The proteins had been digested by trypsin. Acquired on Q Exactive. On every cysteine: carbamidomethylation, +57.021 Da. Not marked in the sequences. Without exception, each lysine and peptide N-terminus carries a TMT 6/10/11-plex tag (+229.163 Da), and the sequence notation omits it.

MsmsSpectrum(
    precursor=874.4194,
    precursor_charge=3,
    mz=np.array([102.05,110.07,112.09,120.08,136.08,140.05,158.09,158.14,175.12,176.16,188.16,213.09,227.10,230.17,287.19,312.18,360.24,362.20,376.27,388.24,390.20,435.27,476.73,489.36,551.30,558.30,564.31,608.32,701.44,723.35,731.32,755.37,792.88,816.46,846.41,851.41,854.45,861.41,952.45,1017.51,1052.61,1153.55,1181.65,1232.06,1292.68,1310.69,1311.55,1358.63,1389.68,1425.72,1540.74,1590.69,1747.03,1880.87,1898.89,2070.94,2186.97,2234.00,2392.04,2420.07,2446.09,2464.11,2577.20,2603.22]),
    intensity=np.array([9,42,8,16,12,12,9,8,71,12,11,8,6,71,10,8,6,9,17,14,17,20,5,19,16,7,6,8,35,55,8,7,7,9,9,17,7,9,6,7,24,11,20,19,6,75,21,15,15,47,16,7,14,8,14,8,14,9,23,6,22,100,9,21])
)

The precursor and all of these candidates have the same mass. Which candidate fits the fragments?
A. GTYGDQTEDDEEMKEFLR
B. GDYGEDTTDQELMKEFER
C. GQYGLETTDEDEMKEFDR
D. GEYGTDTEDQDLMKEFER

GTYGDQTEDDEEMKEFLR (A). Matched fragment ions of the b and y series: 20 for A, 5 for B, 2 for C and 3 for D.

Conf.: 0.99
Peaks accounted for: 102.05 -> E immonium; 112.09 -> R-NH3 immonium; 120.08 -> F immonium; 136.08 -> Y immonium; 158.09 -> y(1)-NH3; 175.12 -> y(1); 230.17 -> cleaved tag; 287.19 -> b(1); 360.24 -> a(2); 388.24 -> b(2); 390.20 -> EFL internal; 435.27 -> y(3); 551.30 -> b(3); 564.31 -> y(4); 608.32 -> b(4); 723.35 -> b(5); 851.41 -> b(6); 952.45 -> b(7); 1052.61 -> y(6); 1181.65 -> y(7); 1292.68 -> y(8)-H2O; 1310.69 -> y(8); 1311.55 -> b(10); 1425.72 -> y(9); 1540.74 -> y(10); 1880.87 -> y(13)-H2O; 1898.89 -> y(13); 2070.94 -> y(15); 2186.97 -> b(15); 2234.00 -> y(16)